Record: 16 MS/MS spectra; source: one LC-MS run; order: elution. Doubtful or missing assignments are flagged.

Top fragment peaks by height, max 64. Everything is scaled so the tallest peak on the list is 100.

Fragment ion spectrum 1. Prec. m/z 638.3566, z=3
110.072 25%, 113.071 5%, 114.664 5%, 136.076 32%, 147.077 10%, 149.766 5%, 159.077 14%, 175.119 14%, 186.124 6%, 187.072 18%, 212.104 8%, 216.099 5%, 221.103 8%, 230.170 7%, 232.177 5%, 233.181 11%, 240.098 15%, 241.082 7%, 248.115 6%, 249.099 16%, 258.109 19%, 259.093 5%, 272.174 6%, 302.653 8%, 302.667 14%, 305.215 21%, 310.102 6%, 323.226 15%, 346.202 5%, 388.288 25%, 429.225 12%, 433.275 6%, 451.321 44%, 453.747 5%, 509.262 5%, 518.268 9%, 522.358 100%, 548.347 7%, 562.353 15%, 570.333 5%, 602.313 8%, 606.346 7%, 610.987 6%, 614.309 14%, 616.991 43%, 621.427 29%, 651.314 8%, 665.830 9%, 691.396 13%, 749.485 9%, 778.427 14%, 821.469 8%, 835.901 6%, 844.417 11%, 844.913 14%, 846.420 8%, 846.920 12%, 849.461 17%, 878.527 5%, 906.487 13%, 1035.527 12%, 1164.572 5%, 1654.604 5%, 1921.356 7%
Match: K[TMTpro]EESAGEEQVAK[TMTpro]
Assignment confidence: 98%
Alternatives: -
Mods: a TMTpro tag on K1 and a TMTpro tag on K12
Bond coverage: 10 of 11
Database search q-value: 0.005
Organism: Mus musculus
Explained peaks: SAG internal (216.099), AGE-18 internal (240.098), AGE internal (258.109), tag ion (305.215), b3^2 (346.202), y1 (451.321), b6^2 (453.747), b7-18^2 (509.262), b7^2 (518.268), y2 (522.358), b2 (562.353), y3 (621.427), b3 (691.396), y4 (749.485), b4 (778.427), a5 (821.469), b5 (849.461), y5 (878.527), b6 (906.487), b7 (1035.527), b8 (1164.572)

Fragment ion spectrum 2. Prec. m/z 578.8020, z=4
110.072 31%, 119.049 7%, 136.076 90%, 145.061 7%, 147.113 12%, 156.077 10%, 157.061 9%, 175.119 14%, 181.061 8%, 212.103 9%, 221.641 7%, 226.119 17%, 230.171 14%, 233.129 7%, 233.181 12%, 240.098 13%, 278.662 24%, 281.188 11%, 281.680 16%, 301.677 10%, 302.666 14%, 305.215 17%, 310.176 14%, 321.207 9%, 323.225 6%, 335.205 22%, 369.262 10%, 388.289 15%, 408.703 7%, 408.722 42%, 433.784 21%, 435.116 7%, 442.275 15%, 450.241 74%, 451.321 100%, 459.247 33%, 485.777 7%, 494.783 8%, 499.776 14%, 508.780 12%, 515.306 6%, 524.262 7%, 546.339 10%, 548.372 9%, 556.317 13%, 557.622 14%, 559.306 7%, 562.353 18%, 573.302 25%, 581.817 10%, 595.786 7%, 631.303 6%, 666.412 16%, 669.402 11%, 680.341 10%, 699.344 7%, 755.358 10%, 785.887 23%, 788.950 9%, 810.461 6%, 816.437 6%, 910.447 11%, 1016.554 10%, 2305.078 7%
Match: [TMTpro]-HNLM[Oxidation]TVEQNN[Deamidated]GSSQK[TMTpro]
Assignment confidence: 75%
Alternatives: [TMTpro]-HNLM[Oxidation]TVEQN[Deamidated]NGSSQK[TMTpro] (10%)
Explained peaks under the best match: imm H (110.072), GS internal (145.061), b1^2 (221.641), b2^2 (278.662), y2-17^2 (281.680), tag ion (305.215), b3^2 (335.205), b4^2 (408.722), b1 (442.275), b5-18^2 (450.241), y1 (451.321), b5^2 (459.247), b6-18^2 (499.776), b6^2 (508.780), b2 (556.317), y2-17 (562.353), b7^2 (573.302), y3 (666.412), b3 (669.402), y5 (810.461), b4 (816.437), b6 (1016.554)

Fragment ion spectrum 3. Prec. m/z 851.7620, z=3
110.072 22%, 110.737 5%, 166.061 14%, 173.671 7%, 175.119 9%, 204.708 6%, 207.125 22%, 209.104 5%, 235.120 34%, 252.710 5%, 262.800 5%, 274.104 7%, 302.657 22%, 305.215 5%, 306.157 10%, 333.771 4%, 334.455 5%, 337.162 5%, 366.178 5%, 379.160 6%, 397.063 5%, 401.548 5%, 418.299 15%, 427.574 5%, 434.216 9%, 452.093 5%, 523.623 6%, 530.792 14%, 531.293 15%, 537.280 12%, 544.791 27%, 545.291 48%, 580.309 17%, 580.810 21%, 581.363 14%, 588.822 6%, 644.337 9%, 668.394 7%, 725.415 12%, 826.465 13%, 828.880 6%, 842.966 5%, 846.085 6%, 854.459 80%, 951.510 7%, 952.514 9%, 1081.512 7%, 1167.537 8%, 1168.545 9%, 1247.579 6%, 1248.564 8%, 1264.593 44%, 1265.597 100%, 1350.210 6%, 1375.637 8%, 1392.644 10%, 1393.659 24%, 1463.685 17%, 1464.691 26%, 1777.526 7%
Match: [TMTpro]-LYSGEPHAQPSAQNTEQAYR isolated at M+2
Assignment confidence: 99%
Alternatives: -
Mods: a TMTpro tag on the N-terminus
Bond coverage: 12 of 19
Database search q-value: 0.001
Organism: Mus musculus
Explained peaks: imm H (110.072), y1 (175.119), SGE internal (274.104), tag ion (305.215), PHA internal (306.157), HAQ internal (337.162), b1 (418.299), PHAQ internal (434.216), y4 (537.280), b7^2 (544.791), b7^2+i (545.291), b8^2 (580.309), b8^2+i (580.810), b2 (581.363), b9^2 (644.337), b3 (668.394), b4 (725.415), a5 (826.465), b5 (854.459), b6 (951.510), b6+i (952.514), y10 (1167.537), y10+i (1168.545), y11-17 (1247.579), y11 (1264.593), y11+i (1265.597), y12-17 (1375.637), y12 (1392.644), y12+i (1393.659), y13 (1463.685), y13+i (1464.691)

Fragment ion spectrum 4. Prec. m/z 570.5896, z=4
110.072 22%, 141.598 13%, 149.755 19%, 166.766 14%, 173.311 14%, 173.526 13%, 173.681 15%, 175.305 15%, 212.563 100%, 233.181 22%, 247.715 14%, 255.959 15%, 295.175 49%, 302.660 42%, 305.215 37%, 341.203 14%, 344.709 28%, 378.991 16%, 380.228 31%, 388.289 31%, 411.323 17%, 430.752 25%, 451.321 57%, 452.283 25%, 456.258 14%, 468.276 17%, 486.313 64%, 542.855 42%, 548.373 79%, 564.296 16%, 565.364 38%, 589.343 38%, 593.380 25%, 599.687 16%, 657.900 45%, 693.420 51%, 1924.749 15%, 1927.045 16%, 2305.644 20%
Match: [TMTpro]-YAK[TMTpro]LTEAAEQNK[TMTpro] isolated at M+1
Assignment confidence: 99%
Alternatives: -
Mods: a TMTpro tag on the N-terminus, a TMTpro tag on K3 and a TMTpro tag on K12
Bond coverage: 8 of 11
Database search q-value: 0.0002
Organism: Mus musculus
Explained peaks: tag ion (305.215), y1 (451.321), b1 (468.276), b3^2 (486.313), b4^2 (542.855), y2 (565.364), b5^2 (593.380), b6^2 (657.900), y3 (693.420)

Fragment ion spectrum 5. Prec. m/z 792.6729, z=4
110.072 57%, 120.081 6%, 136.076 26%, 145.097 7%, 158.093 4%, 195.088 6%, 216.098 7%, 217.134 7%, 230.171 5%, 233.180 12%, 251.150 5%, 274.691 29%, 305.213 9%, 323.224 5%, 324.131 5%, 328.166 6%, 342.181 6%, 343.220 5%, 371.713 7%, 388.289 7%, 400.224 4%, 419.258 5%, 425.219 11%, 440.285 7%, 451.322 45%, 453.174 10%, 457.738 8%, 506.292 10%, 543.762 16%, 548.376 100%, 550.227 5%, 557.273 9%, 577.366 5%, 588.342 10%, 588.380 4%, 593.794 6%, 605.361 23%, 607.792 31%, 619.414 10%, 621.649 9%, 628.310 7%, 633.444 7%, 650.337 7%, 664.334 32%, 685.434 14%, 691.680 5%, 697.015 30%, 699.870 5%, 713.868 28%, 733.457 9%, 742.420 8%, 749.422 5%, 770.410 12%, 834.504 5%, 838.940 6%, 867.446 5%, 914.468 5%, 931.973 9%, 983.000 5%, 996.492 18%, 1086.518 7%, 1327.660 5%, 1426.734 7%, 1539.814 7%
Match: [TMTpro]-NSVHGDGDQLVIHGEEPPFTNAPK[TMTpro] isolated at M+1
Assignment confidence: 99%
Alternatives: -
Mods: a TMTpro tag on the N-terminus and a TMTpro tag on K24
Bond coverage: 21 of 23
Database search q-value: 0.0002
Organism: Mus musculus
Explained peaks: imm H (110.072), imm F (120.081), HG internal (195.088), TN internal (216.098), IH internal (251.150), y2^2 (274.691), tag ion (305.213), HGE internal (324.131), PPF internal (342.181), b4^2 (371.713), b5^2 (400.224), b1 (419.258), y1 (451.322), HGEE internal (453.174), b6^2 (457.738), b2 (506.292), b8^2 (543.762), y2 (548.376), PPFTN internal (557.273), a3 (577.366), y8^2 (588.342), b3 (605.361), b9^2 (607.792), y3 (619.414), b15^3 (621.649), PPFTNA internal (628.310), b10^2 (664.334), b17^3 (697.015), b11^2 (713.868), y4 (733.457), b4 (742.420), b12^2 (770.410), y5 (834.504), b13^2 (838.940), b14^2 (867.446), b6 (914.468), b15^2 (931.973), b16^2 (996.492), b8 (1086.518), b10 (1327.660), b11 (1426.734), b12 (1539.814)

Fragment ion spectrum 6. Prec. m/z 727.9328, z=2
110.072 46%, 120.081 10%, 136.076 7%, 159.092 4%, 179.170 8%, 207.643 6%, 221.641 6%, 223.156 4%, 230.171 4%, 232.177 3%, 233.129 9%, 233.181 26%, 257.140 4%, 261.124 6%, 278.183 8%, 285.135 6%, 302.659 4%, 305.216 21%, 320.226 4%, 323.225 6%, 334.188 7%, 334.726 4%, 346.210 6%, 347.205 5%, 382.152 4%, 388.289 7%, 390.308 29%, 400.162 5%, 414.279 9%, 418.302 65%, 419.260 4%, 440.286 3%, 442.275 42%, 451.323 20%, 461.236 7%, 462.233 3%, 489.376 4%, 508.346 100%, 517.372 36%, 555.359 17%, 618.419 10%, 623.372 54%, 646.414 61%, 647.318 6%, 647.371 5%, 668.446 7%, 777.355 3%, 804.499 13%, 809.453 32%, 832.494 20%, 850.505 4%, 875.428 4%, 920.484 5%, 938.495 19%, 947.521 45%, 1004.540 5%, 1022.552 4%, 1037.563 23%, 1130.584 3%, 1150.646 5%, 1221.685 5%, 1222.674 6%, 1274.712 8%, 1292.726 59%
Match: [TMTpro]-IVEWN[Deamidated]GK[TMTpro]
Assignment confidence: 99%
Alternatives: -
Mods: a TMTpro tag on the N-terminus, deamidation on N5 and a TMTpro tag on K7
Bond coverage: 6 of 6
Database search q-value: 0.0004
Organism: Mus musculus
Explained peaks: imm W (159.092), tag ion (305.216), a1 (390.308), b1 (418.302), y1 (451.323), y5-17^2 (461.236), a2 (489.376), y2 (508.346), b2 (517.372), a3 (618.419), y3 (623.372), b3 (646.414), a4 (804.499), y4 (809.453), b4 (832.494), y5-18 (920.484), y5 (938.495), b5 (947.521), b6 (1004.540), y6 (1037.563)

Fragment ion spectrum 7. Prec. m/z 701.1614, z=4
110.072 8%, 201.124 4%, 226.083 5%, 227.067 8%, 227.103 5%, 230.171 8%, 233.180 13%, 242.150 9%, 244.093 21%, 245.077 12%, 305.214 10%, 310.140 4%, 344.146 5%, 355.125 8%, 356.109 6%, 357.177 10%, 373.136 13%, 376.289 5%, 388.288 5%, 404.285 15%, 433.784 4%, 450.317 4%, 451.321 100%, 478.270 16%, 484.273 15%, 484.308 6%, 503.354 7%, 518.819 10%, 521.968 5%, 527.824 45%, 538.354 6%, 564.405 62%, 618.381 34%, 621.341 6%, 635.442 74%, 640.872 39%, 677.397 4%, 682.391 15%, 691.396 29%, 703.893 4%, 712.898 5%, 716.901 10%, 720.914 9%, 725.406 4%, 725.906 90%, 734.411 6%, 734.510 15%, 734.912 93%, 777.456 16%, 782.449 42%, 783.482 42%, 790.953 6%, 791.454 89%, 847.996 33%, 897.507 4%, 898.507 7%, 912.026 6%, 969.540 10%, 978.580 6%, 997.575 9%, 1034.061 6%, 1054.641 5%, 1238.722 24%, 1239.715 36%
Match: [TMTpro]-K[TMTpro]ETSPETSLIQDEVALK[TMTpro] isolated at M+1
Assignment confidence: 99%
Alternatives: -
Mods: a TMTpro tag on the N-terminus, a TMTpro tag on K1 and a TMTpro tag on K17
Bond coverage: 14 of 16
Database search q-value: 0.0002
Organism: Mus musculus
Explained peaks: SL internal (201.124), DE-18 internal (227.067), PE internal (227.103), IQ internal (242.150), QD internal (244.093), DE internal (245.077), tag ion (305.214), DEV internal (344.146), QDE-18 internal (355.125), IQD internal (357.177), QDE internal (373.136), b2^2 (433.784), y1 (451.321), b3^2 (484.308), b4-18^2 (518.819), b4^2 (527.824), y2 (564.405), y3 (635.442), b6^2 (640.872), b7-18^2 (682.391), b7^2 (691.396), b8-18^2 (725.906), y4 (734.510), b8^2 (734.912), b9-18^2 (782.449), b9^2 (791.454), b10^2 (847.996), b11^2 (912.026), b12^2 (969.540), y6 (978.580), b13^2 (1034.061), b4 (1054.641)

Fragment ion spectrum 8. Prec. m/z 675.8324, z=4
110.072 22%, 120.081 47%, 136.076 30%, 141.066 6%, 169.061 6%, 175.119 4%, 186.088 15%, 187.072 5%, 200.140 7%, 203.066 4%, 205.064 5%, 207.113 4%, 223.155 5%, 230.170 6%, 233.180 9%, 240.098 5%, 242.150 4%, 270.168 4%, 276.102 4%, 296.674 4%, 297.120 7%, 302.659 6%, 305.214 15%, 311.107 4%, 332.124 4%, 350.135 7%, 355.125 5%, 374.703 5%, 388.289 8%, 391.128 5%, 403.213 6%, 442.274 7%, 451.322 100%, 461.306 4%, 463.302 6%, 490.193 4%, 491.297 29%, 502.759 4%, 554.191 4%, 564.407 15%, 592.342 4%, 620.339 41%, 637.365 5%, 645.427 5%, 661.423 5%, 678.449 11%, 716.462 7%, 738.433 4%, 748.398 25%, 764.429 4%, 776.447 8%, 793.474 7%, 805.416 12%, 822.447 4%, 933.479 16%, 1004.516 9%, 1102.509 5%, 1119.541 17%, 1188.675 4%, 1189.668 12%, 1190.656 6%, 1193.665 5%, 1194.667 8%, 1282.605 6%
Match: [TMTpro]-WEQGQADYM[Oxidation]GADSFDNIK[TMTpro] isolated at M+1
Assignment confidence: 99%
Alternatives: -
Mods: a TMTpro tag on the N-terminus, oxidation on M9 and a TMTpro tag on K18
Bond coverage: 12 of 17
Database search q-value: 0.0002
Organism: Mus musculus
Explained peaks: imm F (120.081), imm Y (136.076), QG internal (186.088), AD internal (187.072), DS internal (203.066), M[Oxidation]G internal (205.064), M[Oxidation]GA internal (276.102), tag ion (305.214), YM[Oxidation] internal (311.107), ADY internal (350.135), M[Oxidation]GAD internal (391.128), y1 (451.322), a1 (463.302), b1 (491.297), y2 (564.407), a2 (592.342), b2 (620.339), y3-17 (661.423), y3 (678.449), b3 (748.398), y4-17 (776.447), y4 (793.474), b4 (805.416), b5 (933.479), b6 (1004.516), b7-17 (1102.509), b7 (1119.541), b8 (1282.605)

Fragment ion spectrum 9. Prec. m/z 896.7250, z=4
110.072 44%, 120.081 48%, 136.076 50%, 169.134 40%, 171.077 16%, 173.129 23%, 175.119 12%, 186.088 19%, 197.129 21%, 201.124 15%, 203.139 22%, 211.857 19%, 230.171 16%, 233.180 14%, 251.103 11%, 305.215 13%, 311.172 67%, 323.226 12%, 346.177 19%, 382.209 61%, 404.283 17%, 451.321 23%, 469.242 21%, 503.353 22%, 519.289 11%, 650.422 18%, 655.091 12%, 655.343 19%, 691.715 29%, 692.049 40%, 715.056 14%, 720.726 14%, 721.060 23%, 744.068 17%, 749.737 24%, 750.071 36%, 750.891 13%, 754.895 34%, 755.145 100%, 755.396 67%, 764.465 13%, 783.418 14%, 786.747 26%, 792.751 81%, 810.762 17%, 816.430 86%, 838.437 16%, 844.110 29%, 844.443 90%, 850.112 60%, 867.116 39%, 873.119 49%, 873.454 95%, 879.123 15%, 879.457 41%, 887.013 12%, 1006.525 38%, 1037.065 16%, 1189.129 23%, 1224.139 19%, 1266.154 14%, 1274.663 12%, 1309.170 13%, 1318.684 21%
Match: [TMTpro]-K[TMTpro]DK[TMTpro]EETEGNESSEATSPVNAIYSLA isolated at M+2
Assignment confidence: 45%
Alternatives: [TMTpro]-K[TMTpro]DK[TMTpro]EETEGNESSEATSPVN[Deamidated]AIYSLA isolated at M+1 (5%)
The extra dalton could be deamidation or an isotope peak.
Explained peaks under the best match: imm Y (136.076), y2 (203.139), tag ion (305.215), PVN internal (311.172), PVNA internal (382.209), b10^3 (691.715), b10^3+i (692.049), b11^3 (720.726), b11^3+i (721.060), b12^3 (749.737), b12^3+i (750.071), b13^3 (792.751), b14^3 (816.430), b15^3 (850.112), b16^3 (879.123), b16^3+i (879.457), b7^2 (887.013), b10^2 (1037.065), b14^2 (1224.139), b15-17^2 (1266.154), b15^2 (1274.663), b16-18^2 (1309.170)

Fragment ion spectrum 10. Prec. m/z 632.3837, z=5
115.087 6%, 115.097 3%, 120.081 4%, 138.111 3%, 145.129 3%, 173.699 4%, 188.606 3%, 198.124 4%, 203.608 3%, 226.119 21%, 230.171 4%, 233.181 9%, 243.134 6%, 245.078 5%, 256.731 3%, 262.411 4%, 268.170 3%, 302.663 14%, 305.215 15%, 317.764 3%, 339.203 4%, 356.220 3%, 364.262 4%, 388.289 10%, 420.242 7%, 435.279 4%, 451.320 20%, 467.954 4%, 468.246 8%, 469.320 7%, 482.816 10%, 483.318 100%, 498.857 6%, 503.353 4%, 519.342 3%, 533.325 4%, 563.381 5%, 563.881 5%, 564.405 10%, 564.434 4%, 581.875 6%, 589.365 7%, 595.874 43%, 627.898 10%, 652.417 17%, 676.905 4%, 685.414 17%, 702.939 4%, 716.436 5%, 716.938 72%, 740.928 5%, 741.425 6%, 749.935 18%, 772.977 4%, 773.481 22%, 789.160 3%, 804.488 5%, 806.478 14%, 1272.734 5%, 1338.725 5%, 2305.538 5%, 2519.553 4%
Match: [TMTpro]-DIK[TMTpro]PQLELIEDEEK[TMTpro]LK[TMTpro] isolated at M+1
Assignment confidence: 99%
Alternatives: -
Mods: a TMTpro tag on the N-terminus, a TMTpro tag on K3, a TMTpro tag on K14 and a TMTpro tag on K16
Bond coverage: 14 of 15
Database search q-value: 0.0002
Organism: Mus musculus
Explained peaks: PQ-28 internal (198.124), PQ internal (226.119), LE internal (243.134), ED internal (245.078), tag ion (305.215), PQL internal (339.203), LEL internal (356.220), b1 (420.242), y1 (451.320), PQLE internal (468.246), b3^2 (483.318), y3^2 (498.857), b2 (533.325), y4^2 (563.381), y4^2+i (563.881), y2 (564.405), b5^2 (595.874), y5^2 (627.898), b6^2 (652.417), y6-17^2 (676.905), y6^2 (685.414), b7^2 (716.938), y7-18^2 (740.928), y7-17^2 (741.425), y7^2 (749.935), b8^2 (773.481), y8^2 (806.478)

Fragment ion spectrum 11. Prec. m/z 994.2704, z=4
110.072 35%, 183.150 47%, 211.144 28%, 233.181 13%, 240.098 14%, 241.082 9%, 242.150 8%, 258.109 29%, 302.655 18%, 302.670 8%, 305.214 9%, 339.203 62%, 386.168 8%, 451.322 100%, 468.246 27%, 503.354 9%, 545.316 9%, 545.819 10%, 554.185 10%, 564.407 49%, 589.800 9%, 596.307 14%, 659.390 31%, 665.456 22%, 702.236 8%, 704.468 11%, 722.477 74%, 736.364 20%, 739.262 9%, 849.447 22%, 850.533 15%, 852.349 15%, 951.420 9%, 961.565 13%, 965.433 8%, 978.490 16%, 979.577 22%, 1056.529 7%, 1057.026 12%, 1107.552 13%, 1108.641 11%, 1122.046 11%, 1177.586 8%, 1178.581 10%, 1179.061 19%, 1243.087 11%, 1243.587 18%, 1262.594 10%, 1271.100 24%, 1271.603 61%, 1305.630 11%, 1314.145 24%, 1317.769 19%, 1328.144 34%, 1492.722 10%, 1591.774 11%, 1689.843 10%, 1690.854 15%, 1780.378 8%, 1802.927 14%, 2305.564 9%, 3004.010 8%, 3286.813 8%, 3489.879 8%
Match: [TMTpro]-MENGLEQ[Deamidated]AEGQVVLHGDEDQGIPLQEQGTLK[TMTpro] isolated at M+2
Assignment confidence: 50%
Alternatives: [TMTpro]-MENGLEQAEGQVVLHGDEDQGIPLQEQGTLK[TMTpro] isolated at M+3 (35%)
The extra dalton could be deamidation or an isotope peak.
Organism: Mus musculus
Explained peaks under the best match: imm H (110.072), IP-28 internal (183.150), IP internal (211.144), QE-18 internal (240.098), LQ internal (242.150), QE internal (258.109), tag ion (305.214), PLQ internal (339.203), QEQ internal (386.168), y1 (451.322), PLQE internal (468.246), y7-18^2 (545.316), y7-17^2 (545.819), y2 (564.407), PLQEQ internal (596.307), y9^2 (659.390), y3 (665.456), y4-18 (704.468), y4 (722.477), b4 (736.364), b5 (849.447), y5 (850.533), y6-18 (961.565), b6 (978.490), y6 (979.577), b17^2 (1057.026), b7 (1107.552), b8 (1178.581), b19^2 (1179.061), b20^2 (1243.087), b20^2+i (1243.587), b21-18^2 (1262.594), b21^2 (1271.603), y9 (1317.769), b22^2 (1328.144), b11 (1492.722), b12 (1591.774), b13 (1690.854)

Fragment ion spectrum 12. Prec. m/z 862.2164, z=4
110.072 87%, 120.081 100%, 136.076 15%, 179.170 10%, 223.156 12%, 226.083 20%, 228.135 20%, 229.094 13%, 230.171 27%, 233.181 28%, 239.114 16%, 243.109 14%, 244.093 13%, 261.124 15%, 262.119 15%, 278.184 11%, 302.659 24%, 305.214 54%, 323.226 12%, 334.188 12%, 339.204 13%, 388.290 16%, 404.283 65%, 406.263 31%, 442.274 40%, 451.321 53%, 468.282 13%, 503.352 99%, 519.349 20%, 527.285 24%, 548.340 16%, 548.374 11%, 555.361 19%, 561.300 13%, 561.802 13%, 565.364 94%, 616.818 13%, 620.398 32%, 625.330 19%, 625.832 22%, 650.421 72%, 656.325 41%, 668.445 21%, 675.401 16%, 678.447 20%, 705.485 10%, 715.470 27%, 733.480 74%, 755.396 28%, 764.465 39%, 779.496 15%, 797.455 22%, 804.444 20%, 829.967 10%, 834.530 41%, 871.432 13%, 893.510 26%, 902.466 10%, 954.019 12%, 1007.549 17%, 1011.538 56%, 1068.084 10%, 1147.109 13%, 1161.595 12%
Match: [TMTpro]-Q[Deamidated]LQELEDK[TMTpro]QNADISAMQDTINK[TMTpro]
Assignment confidence: 75%
Alternatives: [TMTpro]-QLQ[Deamidated]ELEDK[TMTpro]QNADISAMQDTINK[TMTpro] (25%)
The doubt is over which residue is modified.
Organism: Mus musculus
Explained peaks under the best match: tag ion (305.214), a1 (406.263), y1 (451.321), a2 (519.349), y2-17 (548.340), y2 (565.364), b3 (675.401), y3 (678.447), y4 (779.496), b8^2 (797.455), b4 (804.444), b11^2 (954.019), b12^2 (1011.538), b13^2 (1068.084), b15^2 (1147.109), b7 (1161.595)

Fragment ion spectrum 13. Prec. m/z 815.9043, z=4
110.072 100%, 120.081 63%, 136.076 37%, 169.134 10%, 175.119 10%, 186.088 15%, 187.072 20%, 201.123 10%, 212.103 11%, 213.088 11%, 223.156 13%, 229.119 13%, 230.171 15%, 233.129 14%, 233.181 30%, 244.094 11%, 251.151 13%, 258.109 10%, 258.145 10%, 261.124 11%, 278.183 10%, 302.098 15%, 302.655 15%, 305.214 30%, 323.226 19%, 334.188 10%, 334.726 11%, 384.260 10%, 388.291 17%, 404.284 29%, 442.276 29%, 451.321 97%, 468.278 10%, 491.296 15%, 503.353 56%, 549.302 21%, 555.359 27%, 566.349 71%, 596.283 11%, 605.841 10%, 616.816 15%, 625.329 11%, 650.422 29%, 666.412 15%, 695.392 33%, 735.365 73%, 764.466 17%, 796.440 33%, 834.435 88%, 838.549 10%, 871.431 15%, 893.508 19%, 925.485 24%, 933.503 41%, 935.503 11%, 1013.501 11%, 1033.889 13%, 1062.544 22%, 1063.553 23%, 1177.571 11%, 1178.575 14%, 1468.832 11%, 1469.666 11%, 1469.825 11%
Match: [TMTpro]-WEDVVEDGEGQEASLGATGVETEDK[TMTpro] isolated at M+2
Assignment confidence: 90%
Alternatives: -
Mods: a TMTpro tag on the N-terminus and a TMTpro tag on K25
Bond coverage: 11 of 24
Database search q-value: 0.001
Organism: Mus musculus
Explained peaks: GEG internal (244.094), SLG internal (258.145), EDG internal (302.098), tag ion (305.214), y1 (451.321), b1 (491.296), y2 (566.349), y3 (695.392), b3 (735.365), y4 (796.440), b4 (834.435), y5 (925.485), b5 (933.503), b6 (1062.544), y7-18 (1063.553), b7 (1177.571), b7+i (1178.575)

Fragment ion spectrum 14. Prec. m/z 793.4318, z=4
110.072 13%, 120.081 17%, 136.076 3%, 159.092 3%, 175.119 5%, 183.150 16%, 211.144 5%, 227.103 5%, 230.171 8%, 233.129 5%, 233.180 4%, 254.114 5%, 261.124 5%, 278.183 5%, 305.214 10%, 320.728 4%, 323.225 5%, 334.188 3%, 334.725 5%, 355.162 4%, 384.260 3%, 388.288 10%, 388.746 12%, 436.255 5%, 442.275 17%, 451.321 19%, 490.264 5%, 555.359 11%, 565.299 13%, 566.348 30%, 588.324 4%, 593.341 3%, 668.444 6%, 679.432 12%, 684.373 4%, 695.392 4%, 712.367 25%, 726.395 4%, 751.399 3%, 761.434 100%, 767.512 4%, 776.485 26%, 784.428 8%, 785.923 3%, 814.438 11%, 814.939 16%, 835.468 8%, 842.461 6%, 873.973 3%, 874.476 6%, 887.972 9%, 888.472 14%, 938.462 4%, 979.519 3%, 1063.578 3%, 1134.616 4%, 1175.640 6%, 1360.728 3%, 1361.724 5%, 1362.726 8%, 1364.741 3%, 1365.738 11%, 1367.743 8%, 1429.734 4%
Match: [TMTpro]-MEFPEQEK[TMTpro]FPSSFAEPLDK[TMTpro] isolated at M+2
Assignment confidence: 99%
Alternatives: -
Mods: a TMTpro tag on the N-terminus, a TMTpro tag on K8 and a TMTpro tag on K19
Bond coverage: 10 of 18
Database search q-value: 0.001
Organism: Mus musculus
Explained peaks: imm F (120.081), tag ion (305.214), PEQ internal (355.162), y4^2 (388.746), b1 (436.255), y1 (451.321), b2 (565.299), y2 (566.348), y3 (679.432), a3 (684.373), b3 (712.367), y4 (776.485), b8^2 (814.438), b8^2+i (814.939), b9^2 (887.972), b9^2+i (888.472), b5 (938.462), PEQEK[TMTpro]F internal (1063.578)

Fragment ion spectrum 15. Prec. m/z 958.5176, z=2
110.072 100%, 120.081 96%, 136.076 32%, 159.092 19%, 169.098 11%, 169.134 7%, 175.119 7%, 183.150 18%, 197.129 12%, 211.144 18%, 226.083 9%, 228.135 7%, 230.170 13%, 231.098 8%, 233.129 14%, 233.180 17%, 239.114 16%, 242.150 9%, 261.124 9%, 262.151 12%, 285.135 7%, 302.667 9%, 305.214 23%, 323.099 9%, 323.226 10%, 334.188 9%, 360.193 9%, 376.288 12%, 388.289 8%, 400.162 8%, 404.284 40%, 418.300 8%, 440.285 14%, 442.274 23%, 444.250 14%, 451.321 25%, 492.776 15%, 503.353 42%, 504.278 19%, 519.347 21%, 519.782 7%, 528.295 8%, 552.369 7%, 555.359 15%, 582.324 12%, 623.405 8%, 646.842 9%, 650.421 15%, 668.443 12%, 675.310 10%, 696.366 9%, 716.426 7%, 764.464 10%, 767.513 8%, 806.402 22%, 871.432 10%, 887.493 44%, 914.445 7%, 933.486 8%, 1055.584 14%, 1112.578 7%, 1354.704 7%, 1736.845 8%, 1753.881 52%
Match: [TMTpro]-QELEEILHDLESR isolated at M+1
Assignment confidence: 35%
Alternatives: -
Explained peaks: imm H (110.072), y1 (175.119), y2 (262.151), tag ion (305.214), y4 (504.278), b5 (933.486)

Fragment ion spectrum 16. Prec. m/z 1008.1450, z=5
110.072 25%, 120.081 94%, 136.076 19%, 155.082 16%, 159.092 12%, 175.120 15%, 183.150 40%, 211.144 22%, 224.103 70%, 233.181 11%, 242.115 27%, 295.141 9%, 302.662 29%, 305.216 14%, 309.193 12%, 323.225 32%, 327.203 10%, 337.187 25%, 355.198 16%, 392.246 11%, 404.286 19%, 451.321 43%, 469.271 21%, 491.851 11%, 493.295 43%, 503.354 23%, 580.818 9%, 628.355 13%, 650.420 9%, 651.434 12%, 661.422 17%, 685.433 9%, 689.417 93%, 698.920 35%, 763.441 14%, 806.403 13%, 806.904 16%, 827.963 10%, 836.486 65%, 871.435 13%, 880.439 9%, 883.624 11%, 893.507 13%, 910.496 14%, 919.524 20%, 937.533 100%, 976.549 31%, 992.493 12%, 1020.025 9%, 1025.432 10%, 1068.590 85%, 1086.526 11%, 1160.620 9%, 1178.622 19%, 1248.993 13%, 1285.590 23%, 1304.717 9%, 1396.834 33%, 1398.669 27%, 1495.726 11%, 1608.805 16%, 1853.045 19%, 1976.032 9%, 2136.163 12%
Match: [TMTpro]-STPVFTPGSLPIPSQPEFSHDIFIPSPSLEEPSDDVK[TMTpro]K[TMTpro] isolated at M+2
Assignment confidence: 80%
Alternatives: [TMTpro]-STPVFTPGSLPIPSQ[Deamidated]PEFSHDIFIPSPSLEEPSDDVK[TMTpro]K[TMTpro] isolated at M+1 (10%)
The extra dalton could be deamidation or an isotope peak.
Explained peaks under the best match: imm H (110.072), imm F (120.081), PG internal (155.082), LP-28 internal (183.150), LP internal (211.144), PGS-18 internal (224.103), PGS internal (242.115), tag ion (305.216), PGSL internal (355.198), b1 (392.246), y1 (451.321), y3^2 (491.851), b2 (493.295), a4 (661.422), b4 (689.417), y7^2 (698.920), y8^2 (763.441), y9^2 (827.963), b5 (836.486), y2 (883.624), b6-18 (919.524), b6 (937.533), y12^2 (976.549), y14^2 (1068.590), b9-18 (1160.620), y7 (1396.834), y14 (2136.163)

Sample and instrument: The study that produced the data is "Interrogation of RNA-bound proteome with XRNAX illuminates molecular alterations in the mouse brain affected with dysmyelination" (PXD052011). This sample is of Mus musculus origin. The protein sample was treated with trypsin for digestion. The spectra come from Q Exactive HF-X, and fragmentation was by HCD.